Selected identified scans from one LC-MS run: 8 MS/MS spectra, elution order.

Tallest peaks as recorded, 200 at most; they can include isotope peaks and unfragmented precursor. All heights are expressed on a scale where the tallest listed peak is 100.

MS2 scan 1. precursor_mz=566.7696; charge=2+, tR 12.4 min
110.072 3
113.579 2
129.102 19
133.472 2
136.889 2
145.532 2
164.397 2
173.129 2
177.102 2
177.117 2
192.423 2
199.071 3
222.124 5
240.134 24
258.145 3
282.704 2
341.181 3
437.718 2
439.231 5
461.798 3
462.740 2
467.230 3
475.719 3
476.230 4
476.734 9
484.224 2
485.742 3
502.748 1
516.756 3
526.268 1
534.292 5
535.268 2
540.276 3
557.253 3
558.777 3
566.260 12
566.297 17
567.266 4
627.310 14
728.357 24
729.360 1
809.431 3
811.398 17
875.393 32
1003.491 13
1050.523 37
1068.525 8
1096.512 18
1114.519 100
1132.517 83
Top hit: EKM[Oxidation]TSTTRY (0.99)
Intensity explained: 28% | Observed mass: 1131.525 Da
What each peak is: 240.134 = b2-H2O+, 258.145 = b2+, 341.181 = b3-CH4SO+, 439.231 = y3+, 467.230 = b8-H2O++, 476.230 = b8++, 540.276 = y4+, 627.310 = y5+, 728.357 = y6+, 729.360 = y6+ isotope, 811.398 = y7-CH4SO+, 875.393 = y7+, 1003.491 = y8+

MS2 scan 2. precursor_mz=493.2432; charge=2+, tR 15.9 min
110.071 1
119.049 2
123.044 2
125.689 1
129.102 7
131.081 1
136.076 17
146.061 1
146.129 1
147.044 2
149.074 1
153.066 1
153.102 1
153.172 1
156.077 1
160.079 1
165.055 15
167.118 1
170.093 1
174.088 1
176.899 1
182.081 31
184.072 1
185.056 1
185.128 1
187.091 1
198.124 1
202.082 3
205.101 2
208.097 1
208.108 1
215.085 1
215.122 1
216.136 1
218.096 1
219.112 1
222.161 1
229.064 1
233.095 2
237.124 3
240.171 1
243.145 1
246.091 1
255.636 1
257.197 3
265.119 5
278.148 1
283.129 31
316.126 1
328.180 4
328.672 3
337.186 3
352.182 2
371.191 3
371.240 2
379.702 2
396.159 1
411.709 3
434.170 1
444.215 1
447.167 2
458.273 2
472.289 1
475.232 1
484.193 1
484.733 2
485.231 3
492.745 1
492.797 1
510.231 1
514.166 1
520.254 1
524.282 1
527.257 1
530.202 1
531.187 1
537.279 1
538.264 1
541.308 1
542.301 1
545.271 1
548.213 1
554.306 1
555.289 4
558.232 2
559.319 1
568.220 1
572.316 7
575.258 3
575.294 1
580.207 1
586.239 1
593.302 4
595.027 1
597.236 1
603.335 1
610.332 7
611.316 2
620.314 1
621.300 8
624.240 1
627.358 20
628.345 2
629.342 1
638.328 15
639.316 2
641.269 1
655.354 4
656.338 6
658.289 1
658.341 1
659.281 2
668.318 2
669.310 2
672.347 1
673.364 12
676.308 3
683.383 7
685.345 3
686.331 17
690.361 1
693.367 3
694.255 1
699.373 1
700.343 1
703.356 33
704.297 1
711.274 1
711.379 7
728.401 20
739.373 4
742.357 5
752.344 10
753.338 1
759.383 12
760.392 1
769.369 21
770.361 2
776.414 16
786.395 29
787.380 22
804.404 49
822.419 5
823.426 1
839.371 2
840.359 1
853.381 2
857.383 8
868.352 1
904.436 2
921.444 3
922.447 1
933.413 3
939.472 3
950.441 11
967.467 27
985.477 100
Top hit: KKNSNMTY (0.99)
Intensity explained: 54% | Observed mass: 984.472 Da
What each peak is: 136.076 = Y immonium, 182.081 = y1+, 240.171 = b2-NH3+, 257.197 = b2+, 265.119 = y2-H2O+, 278.148 = b5-NH3++, 283.129 = y2+, 316.126 = int(NSN), 352.182 = b6++, 371.240 = b3+, 396.159 = y3-H2O+, 434.170 = int(SNMT), 447.167 = int(NSNM), 458.273 = b4+, 484.733 = parent-NH3++, 554.306 = b5-H2O+, 555.289 = b5-NH3+, 572.316 = b5+, 597.236 = y5-H2O+, 685.345 = b6-H2O+, 686.331 = b6-NH3+, 703.356 = b6+, 711.274 = y6-H2O+, 776.414 = a7+, 786.395 = b7-H2O+, 787.380 = b7-NH3+, 804.404 = b7+, 839.371 = y7-H2O+, 840.359 = y7-NH3+, 857.383 = y7+, 985.477 = parent+

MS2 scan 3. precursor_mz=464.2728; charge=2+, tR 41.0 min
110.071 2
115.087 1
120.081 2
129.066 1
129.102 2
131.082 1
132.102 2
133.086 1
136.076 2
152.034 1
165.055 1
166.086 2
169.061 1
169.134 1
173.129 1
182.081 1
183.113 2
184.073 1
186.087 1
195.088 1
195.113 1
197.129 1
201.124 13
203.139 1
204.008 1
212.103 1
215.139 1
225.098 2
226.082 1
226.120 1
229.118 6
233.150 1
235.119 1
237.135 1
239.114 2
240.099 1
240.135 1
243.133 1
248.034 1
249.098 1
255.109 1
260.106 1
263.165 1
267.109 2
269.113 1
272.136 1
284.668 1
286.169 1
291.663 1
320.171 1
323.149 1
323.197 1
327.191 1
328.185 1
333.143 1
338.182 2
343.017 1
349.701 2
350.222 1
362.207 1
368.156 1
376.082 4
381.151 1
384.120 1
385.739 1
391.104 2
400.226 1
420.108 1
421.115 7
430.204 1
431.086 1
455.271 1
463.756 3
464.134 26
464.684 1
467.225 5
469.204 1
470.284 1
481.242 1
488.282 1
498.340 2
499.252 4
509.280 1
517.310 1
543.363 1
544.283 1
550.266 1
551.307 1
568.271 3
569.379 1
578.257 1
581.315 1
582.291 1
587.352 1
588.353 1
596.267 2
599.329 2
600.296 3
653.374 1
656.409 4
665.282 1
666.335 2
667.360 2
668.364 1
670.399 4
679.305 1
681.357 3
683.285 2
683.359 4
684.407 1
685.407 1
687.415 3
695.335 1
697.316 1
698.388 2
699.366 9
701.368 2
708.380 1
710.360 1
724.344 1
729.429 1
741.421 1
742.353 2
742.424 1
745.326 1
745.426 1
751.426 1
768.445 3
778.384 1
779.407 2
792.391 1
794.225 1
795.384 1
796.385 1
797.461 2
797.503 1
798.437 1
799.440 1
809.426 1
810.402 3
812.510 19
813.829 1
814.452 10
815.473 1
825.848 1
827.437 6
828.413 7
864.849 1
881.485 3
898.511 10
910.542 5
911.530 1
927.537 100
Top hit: DRSAPRIL (0.90)
Intensity explained: 36% | Observed mass: 926.531 Da
What each peak is: 132.102 = y1+, 255.109 = b2-NH3+, 272.136 = b2+, 430.204 = b4+, 455.271 = parent-H2O++, 498.340 = y4+, 569.379 = y5+, 656.409 = y6+, 666.335 = b6-NH3+, 683.359 = b6+, 812.510 = y7+, 927.537 = parent+

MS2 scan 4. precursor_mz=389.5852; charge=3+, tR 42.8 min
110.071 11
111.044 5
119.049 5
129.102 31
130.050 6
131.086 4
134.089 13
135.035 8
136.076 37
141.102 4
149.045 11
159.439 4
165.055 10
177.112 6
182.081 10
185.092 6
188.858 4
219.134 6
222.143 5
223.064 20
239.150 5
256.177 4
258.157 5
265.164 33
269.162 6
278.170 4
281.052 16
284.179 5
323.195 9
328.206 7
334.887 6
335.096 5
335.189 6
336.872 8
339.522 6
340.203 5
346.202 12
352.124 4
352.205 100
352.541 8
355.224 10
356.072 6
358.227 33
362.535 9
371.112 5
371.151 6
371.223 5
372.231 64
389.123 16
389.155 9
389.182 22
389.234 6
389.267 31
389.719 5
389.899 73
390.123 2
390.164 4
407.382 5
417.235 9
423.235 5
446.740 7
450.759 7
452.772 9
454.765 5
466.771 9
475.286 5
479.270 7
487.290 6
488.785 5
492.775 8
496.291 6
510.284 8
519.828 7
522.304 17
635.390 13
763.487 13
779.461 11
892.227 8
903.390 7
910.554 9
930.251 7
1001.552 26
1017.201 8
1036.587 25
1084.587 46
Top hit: KKFKIVRTF (0.90)
Intensity explained: 9% | Observed mass: 1165.734 Da
What each peak is: 129.102 = b2++, 423.235 = y3+, 519.828 = y8++, 522.304 = y4+, 635.390 = y5+, 763.487 = y6+, 910.554 = y7+

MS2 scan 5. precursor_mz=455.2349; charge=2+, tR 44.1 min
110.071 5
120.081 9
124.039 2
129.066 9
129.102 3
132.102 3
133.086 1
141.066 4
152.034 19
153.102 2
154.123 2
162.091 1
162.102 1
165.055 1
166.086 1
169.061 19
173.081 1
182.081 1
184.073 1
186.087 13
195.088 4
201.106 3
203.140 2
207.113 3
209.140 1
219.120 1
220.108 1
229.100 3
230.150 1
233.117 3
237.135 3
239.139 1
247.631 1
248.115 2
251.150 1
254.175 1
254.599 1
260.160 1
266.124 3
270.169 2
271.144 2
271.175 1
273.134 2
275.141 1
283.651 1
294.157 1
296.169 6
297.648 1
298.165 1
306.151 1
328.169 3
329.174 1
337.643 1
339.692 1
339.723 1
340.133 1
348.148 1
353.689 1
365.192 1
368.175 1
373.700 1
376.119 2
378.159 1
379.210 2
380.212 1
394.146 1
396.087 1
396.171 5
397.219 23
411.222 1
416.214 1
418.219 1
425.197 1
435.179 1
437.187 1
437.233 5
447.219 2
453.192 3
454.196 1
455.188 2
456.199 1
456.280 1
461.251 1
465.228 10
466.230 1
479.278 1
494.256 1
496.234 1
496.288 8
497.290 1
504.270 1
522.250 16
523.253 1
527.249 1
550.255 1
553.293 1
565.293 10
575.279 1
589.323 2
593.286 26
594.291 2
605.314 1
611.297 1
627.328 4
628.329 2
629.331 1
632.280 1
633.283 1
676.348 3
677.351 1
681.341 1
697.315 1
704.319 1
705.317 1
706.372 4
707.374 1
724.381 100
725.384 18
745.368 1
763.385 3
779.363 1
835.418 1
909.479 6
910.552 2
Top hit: GQPMVHGAL (0.99)
Intensity explained: 67% | Observed mass: 908.455 Da
What each peak is: 110.071 = H immonium, 129.066 = int(GA), 132.102 = y1+, 169.061 = b2-NH3+, 186.087 = b2+, 195.088 = int(HG), 201.106 = int(PM-CO), 203.140 = y2+, 209.140 = int(VH-CO), 229.100 = int(PM), 237.135 = int(VH), 260.160 = y3+, 266.124 = int(HGA), 294.157 = int(VHG), 328.169 = int(PMV), 329.174 = int(PMV) isotope, 365.192 = int(VHGA), 368.175 = int(MVH), 379.210 = y4-H2O+, 380.212 = y4-H2O+ isotope, 396.171 = b4-H2O+, 397.219 = y4+, 425.197 = int(MVHG), 465.228 = int(PMVH), 466.230 = int(PMVH) isotope, 496.288 = y5+, 497.290 = y5+ isotope, 522.250 = int(PMVHG), 523.253 = int(PMVHG) isotope, 593.286 = int(PMVHGA), 594.291 = int(PMVHGA) isotope, 627.328 = y6+, 628.329 = y6+ isotope, 629.331 = y6+ 2nd isotope, 724.381 = y7+, 725.384 = y7+ isotope, 835.418 = y8-NH3+

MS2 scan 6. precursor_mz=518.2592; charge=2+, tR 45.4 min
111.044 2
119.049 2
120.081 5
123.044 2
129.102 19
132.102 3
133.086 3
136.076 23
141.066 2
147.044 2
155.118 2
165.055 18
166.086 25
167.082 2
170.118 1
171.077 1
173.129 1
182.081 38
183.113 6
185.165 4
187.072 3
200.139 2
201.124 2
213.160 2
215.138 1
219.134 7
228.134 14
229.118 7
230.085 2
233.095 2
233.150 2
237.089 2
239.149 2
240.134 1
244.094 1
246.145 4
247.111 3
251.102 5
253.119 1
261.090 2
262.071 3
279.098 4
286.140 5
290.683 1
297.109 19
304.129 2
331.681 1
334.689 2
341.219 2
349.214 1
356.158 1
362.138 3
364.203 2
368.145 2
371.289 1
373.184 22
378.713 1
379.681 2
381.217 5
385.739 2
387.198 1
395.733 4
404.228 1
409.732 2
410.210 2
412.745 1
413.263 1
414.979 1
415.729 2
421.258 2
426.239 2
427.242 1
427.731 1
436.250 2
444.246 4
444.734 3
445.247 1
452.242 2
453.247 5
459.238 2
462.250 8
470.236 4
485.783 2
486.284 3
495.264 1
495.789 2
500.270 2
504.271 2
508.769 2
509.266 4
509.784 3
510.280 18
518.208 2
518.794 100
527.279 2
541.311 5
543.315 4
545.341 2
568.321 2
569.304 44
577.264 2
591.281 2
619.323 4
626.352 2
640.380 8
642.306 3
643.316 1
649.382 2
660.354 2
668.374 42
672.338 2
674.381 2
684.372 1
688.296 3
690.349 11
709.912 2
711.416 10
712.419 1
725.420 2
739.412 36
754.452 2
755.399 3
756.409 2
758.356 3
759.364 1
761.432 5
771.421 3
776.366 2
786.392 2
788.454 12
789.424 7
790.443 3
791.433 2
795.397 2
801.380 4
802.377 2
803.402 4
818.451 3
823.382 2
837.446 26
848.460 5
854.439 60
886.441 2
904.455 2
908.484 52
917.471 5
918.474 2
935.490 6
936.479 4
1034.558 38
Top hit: RTDPVVADY (0.99)
Intensity explained: 34% | Observed mass: 1034.504 Da
What each peak is: 136.076 = Y immonium, 182.081 = y1+, 279.098 = y2-H2O+, 286.140 = int(VAD), 297.109 = y2+, 334.689 = b6++, 356.158 = b3-NH3+, 368.145 = y3+, 373.184 = b3+, 470.236 = b4+, 541.311 = a5+, 569.304 = b5+, 640.380 = a6+, 668.374 = b6+, 711.416 = a7+, 712.419 = a7+ isotope, 739.412 = b7+, 854.439 = b8+
Probable second peptide in the scan: VM[Oxidation]DSKIVQV [z=2] - 246.145 = y2+, 247.111 = b2+, 362.138 = b3+, 577.264 = b5+, 690.349 = b6+, 788.454 = y7+, 789.424 = b7+, 917.471 = b8+, 935.490 = y8+

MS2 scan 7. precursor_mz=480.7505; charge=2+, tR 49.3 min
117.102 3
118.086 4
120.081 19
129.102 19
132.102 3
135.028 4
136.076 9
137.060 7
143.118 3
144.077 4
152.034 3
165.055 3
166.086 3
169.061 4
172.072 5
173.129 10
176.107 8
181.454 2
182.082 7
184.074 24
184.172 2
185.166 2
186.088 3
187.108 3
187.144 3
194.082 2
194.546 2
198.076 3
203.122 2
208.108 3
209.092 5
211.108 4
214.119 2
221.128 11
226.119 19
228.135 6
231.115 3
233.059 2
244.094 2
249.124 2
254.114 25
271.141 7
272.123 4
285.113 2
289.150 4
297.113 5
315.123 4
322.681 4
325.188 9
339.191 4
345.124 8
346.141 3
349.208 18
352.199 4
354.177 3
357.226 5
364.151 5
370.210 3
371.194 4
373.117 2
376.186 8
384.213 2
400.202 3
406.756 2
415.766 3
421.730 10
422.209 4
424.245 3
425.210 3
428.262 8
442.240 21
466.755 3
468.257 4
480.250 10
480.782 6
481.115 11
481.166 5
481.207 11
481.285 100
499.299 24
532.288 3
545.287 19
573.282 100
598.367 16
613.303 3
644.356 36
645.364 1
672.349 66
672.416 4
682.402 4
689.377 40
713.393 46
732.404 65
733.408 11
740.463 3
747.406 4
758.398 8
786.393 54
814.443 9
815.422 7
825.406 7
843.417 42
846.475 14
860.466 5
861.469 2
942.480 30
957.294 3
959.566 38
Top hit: DRVAMVNGV (0.99)
Intensity explained: 32% | Observed mass: 959.486 Da
What each peak is: 118.086 = y1+, 271.141 = y3-H2O+, 272.123 = y3-NH3+, 289.150 = y3+, 354.177 = b3-NH3+, 370.210 = y4-H2O+, 371.194 = y4-NH3+, 422.209 = b8++, 425.210 = b4-NH3+, 442.240 = b4+, 545.287 = a5+, 573.282 = b5+, 644.356 = a6+, 645.364 = a6+ isotope, 672.349 = b6+, 758.398 = a7+, 786.393 = b7+, 815.422 = a8+, 825.406 = b8-H2O+, 843.417 = b8+
Probable second peptide in the scan: VQSIRPPY [z=2] - 182.082 = y1+, 228.135 = b2+, 376.186 = y3+, 532.288 = y4+, 732.404 = y6+, 860.466 = y7+

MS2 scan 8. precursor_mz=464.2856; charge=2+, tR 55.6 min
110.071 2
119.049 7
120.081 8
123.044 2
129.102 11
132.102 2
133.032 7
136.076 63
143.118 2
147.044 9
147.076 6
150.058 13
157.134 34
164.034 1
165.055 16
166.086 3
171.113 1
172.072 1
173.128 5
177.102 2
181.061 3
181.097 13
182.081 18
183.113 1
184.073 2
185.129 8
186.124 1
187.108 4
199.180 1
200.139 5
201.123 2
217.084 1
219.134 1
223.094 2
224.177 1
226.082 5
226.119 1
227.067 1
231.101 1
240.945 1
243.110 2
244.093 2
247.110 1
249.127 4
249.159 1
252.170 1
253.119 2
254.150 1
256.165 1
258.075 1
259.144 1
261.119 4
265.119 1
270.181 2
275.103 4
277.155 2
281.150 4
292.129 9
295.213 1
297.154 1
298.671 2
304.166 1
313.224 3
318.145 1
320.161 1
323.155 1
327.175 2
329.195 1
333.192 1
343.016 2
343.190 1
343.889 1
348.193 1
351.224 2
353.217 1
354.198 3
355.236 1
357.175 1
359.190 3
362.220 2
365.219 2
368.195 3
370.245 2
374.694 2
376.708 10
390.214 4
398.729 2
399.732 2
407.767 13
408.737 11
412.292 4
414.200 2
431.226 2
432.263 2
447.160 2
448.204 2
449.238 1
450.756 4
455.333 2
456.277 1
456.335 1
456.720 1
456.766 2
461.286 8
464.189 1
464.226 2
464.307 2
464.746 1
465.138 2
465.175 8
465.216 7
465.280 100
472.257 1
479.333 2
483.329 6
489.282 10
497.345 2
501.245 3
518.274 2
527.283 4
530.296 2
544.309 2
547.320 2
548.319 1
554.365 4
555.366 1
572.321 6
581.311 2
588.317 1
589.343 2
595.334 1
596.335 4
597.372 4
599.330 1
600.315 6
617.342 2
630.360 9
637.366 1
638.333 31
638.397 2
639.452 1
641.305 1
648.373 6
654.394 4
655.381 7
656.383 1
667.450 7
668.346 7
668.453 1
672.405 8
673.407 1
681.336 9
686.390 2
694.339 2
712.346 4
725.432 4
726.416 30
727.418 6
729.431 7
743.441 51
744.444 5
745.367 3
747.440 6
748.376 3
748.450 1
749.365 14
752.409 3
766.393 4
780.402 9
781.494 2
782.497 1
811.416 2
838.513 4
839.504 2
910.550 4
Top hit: ALAKLGINGA (0.99)
Intensity explained: 24% | Observed mass: 926.557 Da
What each peak is: 147.076 = y2+, 157.134 = a2+, 185.129 = b2+, 243.110 = y3-H2O+, 244.093 = y3-NH3+, 256.165 = b3+, 261.119 = y3+, 313.224 = int(LAK), 357.175 = y4-NH3+, 370.245 = int(AKLG), 412.292 = int(KLGI), 414.200 = y5-NH3+, 431.226 = y5+, 479.333 = b5-H2O+, 497.345 = b5+, 527.283 = y6-NH3+, 544.309 = y6+, 554.365 = b6+, 555.366 = b6+ isotope, 639.452 = a7+, 655.381 = y7-NH3+, 656.383 = y7-NH3+ isotope, 667.450 = b7+, 668.453 = b7+ isotope, 672.405 = y7+, 673.407 = y7+ isotope, 726.416 = y8-NH3+, 727.418 = y8-NH3+ isotope, 743.441 = y8+, 744.444 = y8+ isotope, 781.494 = b8+, 782.497 = b8+ isotope, 838.513 = b9+, 839.504 = y9-NH3+
Probable second peptide in the scan: YQGKGFVM [z=2] - 150.058 = y1+, 249.127 = y2+, 292.129 = b2+, 581.311 = y5+, 638.333 = y6+, 681.336 = b6+, 766.393 = y7+, 780.402 = b7+

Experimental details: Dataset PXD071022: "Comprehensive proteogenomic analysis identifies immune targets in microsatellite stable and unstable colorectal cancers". Sample from Homo sapiens. The sample: material: primary tumor tissue (colon); clinical group: colorectal adenocarcinoma; extract: HLA class I peptides (W6/32 immunoprecipitation). The experiment did not involve protease digestion of the sample. MS instrument: Orbitrap Ascend.